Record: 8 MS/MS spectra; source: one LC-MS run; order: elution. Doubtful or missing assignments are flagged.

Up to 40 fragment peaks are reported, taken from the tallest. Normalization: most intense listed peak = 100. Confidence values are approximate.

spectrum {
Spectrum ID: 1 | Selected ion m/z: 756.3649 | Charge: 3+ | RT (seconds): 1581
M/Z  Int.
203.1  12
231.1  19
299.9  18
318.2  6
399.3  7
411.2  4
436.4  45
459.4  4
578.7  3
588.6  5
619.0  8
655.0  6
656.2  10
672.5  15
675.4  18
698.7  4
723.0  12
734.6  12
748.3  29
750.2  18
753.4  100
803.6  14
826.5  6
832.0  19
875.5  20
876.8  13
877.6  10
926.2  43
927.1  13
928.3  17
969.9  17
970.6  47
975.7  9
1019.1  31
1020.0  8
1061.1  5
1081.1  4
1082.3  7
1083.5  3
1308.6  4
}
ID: TESVTSGPLSPEGSPSKS(+79.97)PSKK (0.65); TESVTSGPLSPEGSPSKSPS(+79.97)KK (0.10); TESVTSGPLSPEGS(+79.97)PSKSPSKK (0.10); TESVTSGPLSPEGSPS(+79.97)KSPSKK (0.05)
These differ only in where the modification sits.
Taxon: Mus musculus
Explained peaks for the first candidate: [(203.1, "a2"), (231.1, "b2"), (318.2, "b3"), (399.3, "b4-H2O"), (459.4, "y4"), (655.0, "y12++"), (656.2, "b14-H2O++ or y6-H3PO4"), (698.7, "y13++"), (723.0, "y21+++"), (748.3, "b16-H2O++"), (803.6, "y15++"), (826.5, "y17-H3PO4++"), (832.0, "y16++"), (875.5, "y17++"), (926.2, "y18++"), (969.9, "y20-H3PO4++"), (975.7, "y19++"), (1019.1, "y20++"), (1061.1, "b21++"), (1308.6, "y12")]

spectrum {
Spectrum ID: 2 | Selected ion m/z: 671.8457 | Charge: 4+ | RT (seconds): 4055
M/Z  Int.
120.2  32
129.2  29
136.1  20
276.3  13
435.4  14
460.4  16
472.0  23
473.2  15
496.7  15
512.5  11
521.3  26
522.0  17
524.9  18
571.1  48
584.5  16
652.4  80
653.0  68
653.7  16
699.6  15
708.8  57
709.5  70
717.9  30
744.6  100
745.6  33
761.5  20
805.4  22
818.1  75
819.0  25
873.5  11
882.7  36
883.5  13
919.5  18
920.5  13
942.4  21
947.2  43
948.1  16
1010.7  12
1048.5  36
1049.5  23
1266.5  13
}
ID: FKIENSAEEFALYVVHTSGEKQR isolated at M+2 (0.99)
Taxon: Mus musculus
Explained peaks: [(120.2, "imm F"), (136.1, "imm Y"), (276.3, "b2"), (435.4, "y11+++"), (460.4, "b8++"), (472.0, "y8++"), (496.7, "y13+++"), (521.3, "y9++"), (524.9, "b9++"), (571.1, "y10++"), (652.4, "y11++"), (708.8, "y12++"), (744.6, "y13++"), (805.4, "y7"), (818.1, "y14++"), (873.5, "y15-H2O++"), (882.7, "y15++"), (919.5, "b8"), (920.5, "b8 isotope"), (942.4, "y8"), (947.2, "y16++"), (1048.5, "b9"), (1049.5, "b9 isotope"), (1266.5, "b11")]

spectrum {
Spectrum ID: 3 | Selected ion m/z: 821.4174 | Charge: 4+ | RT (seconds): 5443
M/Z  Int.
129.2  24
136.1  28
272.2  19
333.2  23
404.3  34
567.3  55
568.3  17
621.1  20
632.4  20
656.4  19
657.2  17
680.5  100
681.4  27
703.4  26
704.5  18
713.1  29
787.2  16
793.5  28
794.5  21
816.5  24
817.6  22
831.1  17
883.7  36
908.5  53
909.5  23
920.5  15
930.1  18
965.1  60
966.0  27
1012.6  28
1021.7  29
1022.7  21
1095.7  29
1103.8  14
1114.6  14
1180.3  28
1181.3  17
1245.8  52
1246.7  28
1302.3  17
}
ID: VKKPVIAAVNGYALGGGCE(-18.01)LAM(+15.99)MCDIIYAGEK (0.20); VKKPVIAAVNGYALGGGCE(-18.01)LAMM(+15.99)CDIIYAGEK (0.10); VKKPVIAAVNGYALGGGCELAM(+15.99)MCD(-18.01)IIYAGEK (0.05)
These differ only in where the modification sits.
Explained peaks for the first candidate: [(129.2, "y1-H2O"), (136.1, "imm Y"), (333.2, "y3"), (404.3, "y4"), (567.3, "y5"), (568.3, "y5 isotope"), (621.1, "b12++"), (656.4, "b13++"), (680.5, "y6"), (681.4, "y6 isotope"), (713.1, "b14++"), (793.5, "y7"), (831.1, "b25+++"), (908.5, "y8"), (909.5, "y8 isotope"), (930.1, "y18++"), (1103.8, "y21++"), (1245.8, "b25++"), (1302.3, "b26++")]

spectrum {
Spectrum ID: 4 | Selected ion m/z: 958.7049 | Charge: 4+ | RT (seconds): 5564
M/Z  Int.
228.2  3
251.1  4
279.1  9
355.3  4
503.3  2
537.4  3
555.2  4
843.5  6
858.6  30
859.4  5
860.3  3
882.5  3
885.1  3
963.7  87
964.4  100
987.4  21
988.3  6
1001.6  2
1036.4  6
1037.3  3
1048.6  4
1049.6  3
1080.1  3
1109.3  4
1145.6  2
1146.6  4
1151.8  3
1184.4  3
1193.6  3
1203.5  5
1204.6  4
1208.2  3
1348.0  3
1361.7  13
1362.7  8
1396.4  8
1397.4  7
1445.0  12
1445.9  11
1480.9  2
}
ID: FMVQSMFAPPDTSDMEAVWKEAKPEDLMDSKLR isolated at M+2 (0.90)
Taxon: Mus musculus
Explained peaks: [(251.1, "a2"), (279.1, "b2"), (503.3, "y4"), (963.7, "y25+++"), (964.4, "y16-H2O++ or y16-NH3++"), (987.4, "y26+++"), (1036.4, "y27+++"), (1080.1, "y28+++"), (1151.8, "y30+++"), (1203.5, "y10"), (1204.6, "y10 isotope"), (1348.0, "y23++"), (1396.4, "y24++"), (1445.0, "y25++")]

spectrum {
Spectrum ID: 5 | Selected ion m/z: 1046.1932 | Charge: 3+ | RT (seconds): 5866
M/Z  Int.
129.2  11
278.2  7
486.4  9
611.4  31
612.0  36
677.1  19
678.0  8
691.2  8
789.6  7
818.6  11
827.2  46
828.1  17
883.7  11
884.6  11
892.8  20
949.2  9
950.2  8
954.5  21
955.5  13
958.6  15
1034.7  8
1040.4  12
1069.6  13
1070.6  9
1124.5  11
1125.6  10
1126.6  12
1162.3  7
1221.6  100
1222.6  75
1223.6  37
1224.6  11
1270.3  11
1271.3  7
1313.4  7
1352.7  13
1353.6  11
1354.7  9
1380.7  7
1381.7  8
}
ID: KLPFPLANTSPDVSQGMMPGIFNQSMLSK isolated at M+1 (0.65); KLPFPLANTSPDVSQ(+0.98)GMMPGIFNQSMLSK (0.10); KLPFPLAN(+0.98)TSPDVSQGMMPGIFNQSMLSK (0.10)
The extra dalton could be deamidation or an isotope peak.
Taxon: Mus musculus
Explained peaks for the first candidate: [(129.2, "y1-H2O"), (486.4, "b4"), (611.4, "y11++"), (677.1, "y12++"), (691.2, "b13++"), (789.6, "b15-H2O++"), (827.2, "b16++"), (883.7, "b17-H2O++"), (892.8, "b17++"), (949.2, "b18-H2O++"), (954.5, "y8"), (955.5, "y8 isotope"), (1069.6, "b10"), (1070.6, "b10 isotope"), (1124.5, "y10"), (1221.6, "y11"), (1222.6, "y11 isotope"), (1352.7, "y12"), (1353.6, "y12 isotope"), (1380.7, "b13"), (1381.7, "b13 isotope")]

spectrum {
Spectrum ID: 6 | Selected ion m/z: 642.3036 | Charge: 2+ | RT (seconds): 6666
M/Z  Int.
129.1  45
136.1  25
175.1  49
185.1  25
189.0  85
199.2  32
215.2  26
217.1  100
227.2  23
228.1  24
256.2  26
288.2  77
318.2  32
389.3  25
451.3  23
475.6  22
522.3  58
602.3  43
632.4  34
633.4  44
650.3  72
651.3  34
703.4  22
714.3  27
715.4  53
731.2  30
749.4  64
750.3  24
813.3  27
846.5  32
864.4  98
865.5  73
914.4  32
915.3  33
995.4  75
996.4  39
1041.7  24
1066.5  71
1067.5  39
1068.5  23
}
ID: CLAMDVQAFER isolated at M+1 (0.99)
Taxon: Mus musculus
Explained peaks: [(175.1, "y1"), (189.0, "a2"), (199.2, "b2-H2O"), (217.1, "b2"), (288.2, "b3"), (451.3, "y3"), (522.3, "y4"), (650.3, "y5"), (651.3, "y5 isotope"), (749.4, "y6"), (750.3, "y6 isotope"), (864.4, "y7"), (995.4, "y8"), (996.4, "y8 isotope"), (1066.5, "y9"), (1067.5, "y9 isotope")]

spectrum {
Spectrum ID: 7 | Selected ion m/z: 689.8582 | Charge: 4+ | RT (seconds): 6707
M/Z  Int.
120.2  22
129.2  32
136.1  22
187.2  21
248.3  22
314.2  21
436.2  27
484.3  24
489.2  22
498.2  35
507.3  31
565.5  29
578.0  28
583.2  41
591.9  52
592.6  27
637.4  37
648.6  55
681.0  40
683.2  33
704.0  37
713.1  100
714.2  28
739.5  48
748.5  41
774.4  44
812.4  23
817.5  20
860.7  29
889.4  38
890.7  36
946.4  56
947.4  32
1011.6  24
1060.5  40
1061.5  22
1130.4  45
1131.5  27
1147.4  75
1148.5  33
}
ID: QEIIKVTEQLIEAISNGDFESYTK isolated at M+1 (0.98)
Taxon: Mus musculus
Explained peaks: [(120.2, "imm F"), (129.2, "y1-H2O"), (136.1, "imm Y"), (248.3, "y2"), (314.2, "y5++"), (484.3, "b4"), (498.2, "y4"), (591.9, "b10++"), (648.6, "b11++"), (704.0, "b12-H2O++"), (713.1, "b12++"), (739.5, "b13-H2O++"), (748.5, "b13++"), (774.4, "y6"), (812.4, "b7"), (889.4, "y7"), (946.4, "y8"), (947.4, "y8 isotope"), (1060.5, "y9"), (1061.5, "y9 isotope"), (1130.4, "y10-NH3"), (1131.5, "y10-NH3 isotope"), (1147.4, "y10"), (1148.5, "y10 isotope")]

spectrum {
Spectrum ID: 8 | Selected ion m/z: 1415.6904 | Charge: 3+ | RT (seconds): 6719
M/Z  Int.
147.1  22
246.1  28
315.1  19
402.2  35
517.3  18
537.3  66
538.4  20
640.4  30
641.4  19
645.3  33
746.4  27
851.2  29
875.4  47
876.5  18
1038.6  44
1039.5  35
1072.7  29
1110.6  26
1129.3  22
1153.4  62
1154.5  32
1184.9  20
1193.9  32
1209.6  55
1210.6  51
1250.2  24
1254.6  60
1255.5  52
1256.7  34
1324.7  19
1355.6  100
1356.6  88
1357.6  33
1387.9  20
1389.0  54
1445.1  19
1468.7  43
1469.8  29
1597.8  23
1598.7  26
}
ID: AKDPDIGENGLVTYNIVDGDGIELFEITTDYETQDGVVK isolated at M+2 (0.98)
Taxon: Mus musculus
Explained peaks: [(147.1, "y1"), (246.1, "y2"), (315.1, "b3"), (402.2, "y4"), (517.3, "y5"), (640.4, "b6"), (645.3, "y6"), (746.4, "y7"), (851.2, "b16++"), (875.4, "y8"), (876.5, "y8 isotope"), (1038.6, "y9"), (1039.5, "y9 isotope"), (1072.7, "b21++"), (1110.6, "b11"), (1129.3, "b22++"), (1153.4, "y10"), (1154.5, "y10 isotope"), (1184.9, "b23-H2O++ or b23-NH3++"), (1193.9, "b23++"), (1209.6, "b12"), (1210.6, "b12 isotope"), (1250.2, "b24++"), (1254.6, "y11"), (1255.5, "y11 isotope"), (1355.6, "y12"), (1356.6, "y12 isotope"), (1387.9, "b26++"), (1445.1, "b27++"), (1468.7, "y13"), (1469.8, "y13 isotope"), (1597.8, "y14"), (1598.7, "y14 isotope")]

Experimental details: The analysed material came from Mus musculus. Brain subcellular fractionation gave CHAPS-solubilised synaptic membranes; co-IP used anti-CTNND2 or IgG cross-linked to protein G magnetic beads; on-bead trypsin/LysC digestion; C18 StageTip desalting; LC-MS/MS on an Orbitrap Fusion. The sample: strain: Swiss; material: brain synaptic membrane fraction; time: postnatal day 15. Peptides were produced with trypsin as the protease. Setup: Orbitrap Fusion, HCD. The fragment scans are low resolution (about ±0.5 m/z).